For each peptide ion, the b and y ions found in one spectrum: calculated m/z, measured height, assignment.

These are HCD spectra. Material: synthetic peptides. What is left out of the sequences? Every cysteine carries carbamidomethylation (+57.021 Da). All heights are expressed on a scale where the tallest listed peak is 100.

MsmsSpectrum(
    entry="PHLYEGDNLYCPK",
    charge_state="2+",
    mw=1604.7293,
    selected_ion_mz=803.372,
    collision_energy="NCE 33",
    peaks=[(1371.6249, 27, "y11"), (1258.5409, 26, "y10"), (1202.5476, 5, "b10"), (1095.4775, 13, "y9"), (966.4349, 12, "y8"), (926.4003, 8, "b8"), (812.3574, 4, "b7"), (794.3865, 13, "y6"), (754.8456, 15, "y12++"), (640.3090, 4, "b5"), (567.2595, 10, "y4"), (404.1962, 22, "y3"), (348.2030, 14, "b3"), (244.1656, 31, "y2"), (235.1190, 100, "b2"), (147.1128, 15, "y1")]
)

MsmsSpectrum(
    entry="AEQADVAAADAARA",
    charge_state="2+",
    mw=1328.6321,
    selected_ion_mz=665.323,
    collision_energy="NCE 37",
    peaks=[(1129.5596, 8, "y12"), (1001.5010, 42, "y11"), (930.4639, 52, "y10"), (815.4370, 45, "y9"), (716.3686, 100, "y8"), (685.3151, 3, "b7"), (645.3315, 64, "y7"), (614.2780, 4, "b6"), (574.2944, 33, "y6"), (515.2096, 9, "b5"), (503.2572, 19, "y5"), (400.1827, 14, "b4"), (388.2303, 60, "y4"), (329.1456, 42, "b3"), (317.1932, 11, "y3"), (246.1561, 5, "y2"), (201.0870, 36, "b2")]
)

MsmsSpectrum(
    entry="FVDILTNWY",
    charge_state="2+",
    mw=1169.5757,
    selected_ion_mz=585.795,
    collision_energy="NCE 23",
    peaks=[(989.5091, 41, "b8"), (924.4462, 6, "y7"), (803.4298, 27, "b7"), (696.3351, 12, "y5"), (689.3868, 18, "b6"), (588.3392, 40, "b5"), (583.2511, 26, "y4"), (482.2034, 15, "y3"), (475.2551, 36, "b4"), (368.1605, 44, "y2"), (362.1711, 25, "b3"), (247.1441, 30, "b2"), (182.0812, 100, "y1")]
)